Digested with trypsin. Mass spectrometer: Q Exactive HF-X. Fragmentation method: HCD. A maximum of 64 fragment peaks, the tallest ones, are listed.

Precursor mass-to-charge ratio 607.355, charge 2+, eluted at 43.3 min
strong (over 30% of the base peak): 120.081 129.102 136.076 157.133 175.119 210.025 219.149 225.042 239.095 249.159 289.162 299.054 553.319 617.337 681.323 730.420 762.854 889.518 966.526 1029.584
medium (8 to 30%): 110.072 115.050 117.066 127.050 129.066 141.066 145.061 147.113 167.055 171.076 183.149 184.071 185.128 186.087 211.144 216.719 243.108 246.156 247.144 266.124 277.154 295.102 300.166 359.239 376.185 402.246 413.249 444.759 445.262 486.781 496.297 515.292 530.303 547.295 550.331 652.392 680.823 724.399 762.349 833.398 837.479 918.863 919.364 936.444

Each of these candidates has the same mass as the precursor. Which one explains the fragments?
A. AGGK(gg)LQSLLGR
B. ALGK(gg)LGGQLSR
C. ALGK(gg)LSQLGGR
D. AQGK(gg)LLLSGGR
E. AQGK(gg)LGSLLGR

Option C. Looking at matched b and y ions, we get 3 for A, 7 for B, 10 for C, 2 for D and 1 for E.

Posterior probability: 99%
Explained peaks:
157.133	a2
175.119	y1
185.128	b2
289.162	y3
300.166	y6-H2O++
402.246	y4
413.249	int(LGK(gg))
486.781	y8++
515.292	y9++
530.303	y5
617.337	y6
730.420	y7
1029.584	y9